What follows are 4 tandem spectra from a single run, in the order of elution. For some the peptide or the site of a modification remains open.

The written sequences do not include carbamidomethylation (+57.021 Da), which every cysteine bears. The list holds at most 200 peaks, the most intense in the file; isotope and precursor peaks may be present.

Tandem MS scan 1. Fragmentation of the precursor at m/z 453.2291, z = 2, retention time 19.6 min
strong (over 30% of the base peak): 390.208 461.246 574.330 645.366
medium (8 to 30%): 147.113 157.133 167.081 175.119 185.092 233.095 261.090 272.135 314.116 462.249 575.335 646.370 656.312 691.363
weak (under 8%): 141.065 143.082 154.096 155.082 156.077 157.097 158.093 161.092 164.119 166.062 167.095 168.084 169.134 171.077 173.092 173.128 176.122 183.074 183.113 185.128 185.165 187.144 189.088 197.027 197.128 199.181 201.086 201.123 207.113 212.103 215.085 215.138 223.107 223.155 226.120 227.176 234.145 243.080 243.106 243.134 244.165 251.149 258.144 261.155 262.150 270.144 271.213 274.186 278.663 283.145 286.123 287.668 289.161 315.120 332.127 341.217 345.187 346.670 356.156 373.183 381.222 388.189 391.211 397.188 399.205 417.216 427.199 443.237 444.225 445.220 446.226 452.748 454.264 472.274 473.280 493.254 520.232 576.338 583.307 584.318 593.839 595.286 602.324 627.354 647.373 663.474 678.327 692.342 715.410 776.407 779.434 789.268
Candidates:
  EMALATNR [very strong, 99%]
Molecular formula: C36H64N12O13S | Intensity explained: 66% | Observed mass: 904.444 Da | Order taken from the database: none
Peaks accounted for: int AT-H2O 155.082, int AL-CO 157.133, y1-NH3 158.093, int AT 173.092, y1 175.119, y1 iso1 176.122, int AL 185.128, a2 233.095, b2-H2O 243.080, b2 261.090, y2-NH3 272.135, y5-H2O^2 278.663, y5^2 287.668, y2 289.161, b3-H2O 314.116, b3-H2O iso1 315.120, b3 332.127, y3-NH3 373.183, y3 390.208, y3 iso1 391.211, b4-H2O 427.199, y4-H2O 443.237, parent-H2O^2 444.225, y4 461.246, y4 iso1 462.249, y5 574.330, y5 iso1 575.335, y5 iso2 576.338, y6-H2O 627.354, y6 645.366, y6 iso1 646.370, y6 iso2 647.373, y7 776.407

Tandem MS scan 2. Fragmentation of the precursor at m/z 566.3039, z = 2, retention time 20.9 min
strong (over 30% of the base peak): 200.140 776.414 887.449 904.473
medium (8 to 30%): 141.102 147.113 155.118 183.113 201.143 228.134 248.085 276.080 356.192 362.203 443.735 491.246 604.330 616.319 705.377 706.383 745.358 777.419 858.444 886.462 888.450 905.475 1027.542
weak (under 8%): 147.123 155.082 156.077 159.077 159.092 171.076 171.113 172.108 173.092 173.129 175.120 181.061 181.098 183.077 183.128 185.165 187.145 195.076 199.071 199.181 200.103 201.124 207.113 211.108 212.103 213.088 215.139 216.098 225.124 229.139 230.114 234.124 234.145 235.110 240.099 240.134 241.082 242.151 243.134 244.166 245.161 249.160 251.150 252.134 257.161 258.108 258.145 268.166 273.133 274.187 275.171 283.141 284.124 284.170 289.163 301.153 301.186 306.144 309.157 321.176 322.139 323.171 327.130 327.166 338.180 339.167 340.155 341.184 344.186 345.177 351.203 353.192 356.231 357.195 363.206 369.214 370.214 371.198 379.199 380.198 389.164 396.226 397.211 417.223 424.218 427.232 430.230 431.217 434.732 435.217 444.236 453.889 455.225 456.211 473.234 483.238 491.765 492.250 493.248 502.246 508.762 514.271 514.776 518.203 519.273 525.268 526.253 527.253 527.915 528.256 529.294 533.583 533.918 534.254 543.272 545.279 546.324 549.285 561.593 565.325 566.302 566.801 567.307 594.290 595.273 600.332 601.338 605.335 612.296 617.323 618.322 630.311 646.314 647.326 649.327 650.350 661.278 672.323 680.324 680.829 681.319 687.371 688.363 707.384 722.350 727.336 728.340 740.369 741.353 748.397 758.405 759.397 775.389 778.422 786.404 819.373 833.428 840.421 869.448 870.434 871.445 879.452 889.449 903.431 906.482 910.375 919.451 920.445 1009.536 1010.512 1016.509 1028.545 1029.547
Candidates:
  NIQATLESQK [very strong, 99%]
Molecular formula: C47H82N14O18 | Intensity explained: 62% | Observed mass: 1130.593 Da | Order taken from the database: N1-I2
Peaks accounted for: y1 147.113, int AT-H2O 155.082, int QA-CO 172.108, int AT 173.092, int TL-CO 187.145, int QA 200.103, a2 200.140, a2 iso1 201.143, b2-NH3 211.108, int TL 215.139, int SQ 216.098, int LE-H2O 225.124, b2 228.134, b2 iso1 229.139, int IQ 242.151, int LE 243.134, y2-H2O 257.161, y2-NH3 258.145, y2 275.171, int QAT-H2O 283.141, int QAT 301.153, b3-H2O 338.180, b3-NH3 339.167, y3-NH3 345.177, y6^2 353.192, b3 356.192, b3 iso1 357.195, y3 362.203, y3 iso1 363.206, b4 427.232, int TLES 431.217, y8-H2O^2 443.735, y8-H2O^2 iso1 444.236, y4-H2O 473.234, y4 491.246, y4 iso1 492.250, parent^2 566.302, parent^2 iso1 566.801, parent^2 iso2 567.307, y5 604.330, y5 iso1 605.335, y6-H2O 687.371, y6 705.377, y6 iso1 706.383, y6 iso2 707.384, y7-H2O 758.405, y7 776.414, y7 iso1 777.419, y7 iso2 778.422, y8-H2O 886.462, y8-NH3 887.449, y8-NH3 iso1 888.450, y8-NH3 iso2 889.449, y8 904.473, y8 iso1 905.475, y8 iso2 906.482

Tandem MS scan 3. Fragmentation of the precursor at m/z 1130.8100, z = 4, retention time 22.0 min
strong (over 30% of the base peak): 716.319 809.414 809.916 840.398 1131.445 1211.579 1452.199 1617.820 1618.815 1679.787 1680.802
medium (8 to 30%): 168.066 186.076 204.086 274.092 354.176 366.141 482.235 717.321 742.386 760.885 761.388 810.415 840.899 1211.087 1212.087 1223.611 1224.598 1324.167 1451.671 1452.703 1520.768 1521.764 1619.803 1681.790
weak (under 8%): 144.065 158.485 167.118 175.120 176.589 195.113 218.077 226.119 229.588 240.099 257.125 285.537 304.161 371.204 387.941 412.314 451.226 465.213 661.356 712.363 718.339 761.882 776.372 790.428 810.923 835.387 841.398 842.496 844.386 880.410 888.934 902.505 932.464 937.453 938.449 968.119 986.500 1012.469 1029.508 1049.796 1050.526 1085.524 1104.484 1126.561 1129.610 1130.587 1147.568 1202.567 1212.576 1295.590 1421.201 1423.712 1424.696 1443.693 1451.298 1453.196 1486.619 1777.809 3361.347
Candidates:
  VTYSSNHHLQQQQQPPPPPQQPQ(deam)QQPPPQLQLQPGEEER [very weak, 30%]
  VTYSSNHHLQQQQQPPPPPQQPQQQ(deam)PPPQLQLQPGEEER [very weak, 20%]
  VTYSSNHHLQQQQQPPPPPQQPQQ(deam)QPPPQLQLQPGEEER [very weak, 20%]
  VTYSSNHHLQQQQQPPPPPQ(deam)QPQQQPPPQLQLQPGEEER [very weak, 10%]
Localization is not certain.
Observed mass: 4519.211 Da
Peaks accounted for for the leading candidate: int PP-CO 167.118, y1 175.120, int PP 195.113, int QP 226.119, int QQ 257.125, y2 304.161, int QQP 354.176, b4 451.226, int QQQP 482.235, y12^2 712.363, y6 716.319, y6 iso1 717.321, y13^2 760.885, y13^2 iso1 761.388, b13^2 776.372, y14^2 809.414, y14^2 iso1 809.916, y14^2 iso2 810.415, y14^2 iso3 810.923, b14^2 840.398, b14^2 iso1 840.899, b14^2 iso2 841.398, y7 844.386, b15-NH3^2 880.410, b15^2 888.934, b16^2 937.453, y18^2 1050.526, y9 1085.524, parent-NH3^4 1126.561, b21-NH3^2 1202.567, b21^2 1211.087, b21^2 iso1 1211.579, b21^2 iso2 1212.087, b11 1295.590, y23^2 1324.167, y25^2 1421.201, y12 1423.712, b25-NH3^2 1443.693, b25^2 1452.199, b25^2 iso1 1452.703, b25^2 iso2 1453.196, y13 1520.768, y13 iso1 1521.764, y14 1617.820, y14 iso1 1618.815, b14 1679.787, b14 iso1 1680.802

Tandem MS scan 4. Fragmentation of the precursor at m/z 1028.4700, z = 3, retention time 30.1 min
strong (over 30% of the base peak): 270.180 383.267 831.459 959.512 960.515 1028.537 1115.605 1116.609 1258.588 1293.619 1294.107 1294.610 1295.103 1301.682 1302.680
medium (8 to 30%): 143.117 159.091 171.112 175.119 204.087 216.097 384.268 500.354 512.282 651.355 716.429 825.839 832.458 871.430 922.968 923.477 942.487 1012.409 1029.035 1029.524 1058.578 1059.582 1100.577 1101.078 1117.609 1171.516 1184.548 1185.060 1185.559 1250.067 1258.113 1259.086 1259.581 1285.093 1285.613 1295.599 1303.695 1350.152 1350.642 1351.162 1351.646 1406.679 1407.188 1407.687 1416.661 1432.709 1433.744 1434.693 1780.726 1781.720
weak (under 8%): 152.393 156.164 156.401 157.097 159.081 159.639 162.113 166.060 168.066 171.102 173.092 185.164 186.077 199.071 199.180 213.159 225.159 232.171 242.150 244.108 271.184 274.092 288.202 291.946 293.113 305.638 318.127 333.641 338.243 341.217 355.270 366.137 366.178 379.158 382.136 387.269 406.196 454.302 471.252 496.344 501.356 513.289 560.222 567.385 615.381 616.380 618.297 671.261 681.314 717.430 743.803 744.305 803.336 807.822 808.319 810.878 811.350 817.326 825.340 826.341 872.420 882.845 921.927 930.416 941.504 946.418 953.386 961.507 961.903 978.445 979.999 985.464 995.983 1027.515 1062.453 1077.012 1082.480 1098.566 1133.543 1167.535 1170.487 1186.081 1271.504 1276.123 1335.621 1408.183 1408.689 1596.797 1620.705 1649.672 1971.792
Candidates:
  TNGDGNCLMHATSQYMWGVQDTDLVLR as its M+1 isotope [strong, 90%]
Molecular formula: C129H200N38O44S3 | Intensity explained: 35% | Observed mass: 3082.388 Da (M+1 peak) | Order taken from the database: T1-N2, G3-Q14
Peaks accounted for: imm W 159.091, y1 175.119, b2-NH3 199.071, b2 216.097, y2 288.202, int SQY 379.158, y3 387.269, y8-H2O^2 471.252, y4 500.354, y4 iso1 501.356, y5 615.381, y5 iso1 616.380, b13-H2O^2 671.261, y6 716.429, y6 iso1 717.430, b14^2 744.305, b15-NH3^2 817.326, b15^2 825.839, b15^2 iso1 826.341, y7 831.459, y7 iso1 832.458, b16-NH3^2 882.845, y8-H2O 941.504, y8-NH3 942.487, y8 959.512, y8 iso1 960.515, y9 1058.578, y9 iso1 1059.582, y10-NH3 1098.566, y10 1115.605, y10 iso1 1116.609, y10 iso2 1117.609, y11 1301.682, y11 iso1 1302.680, y12 1432.709

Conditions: The sample derives from Homo sapiens. Sample details: strain: HEK293T; material: virus-like particles; genotype: GAG-A20 (TNFAIP3) bait; treatment: TNF stimulation. Proteolysis: trypsin. Fragment ions were generated by HCD.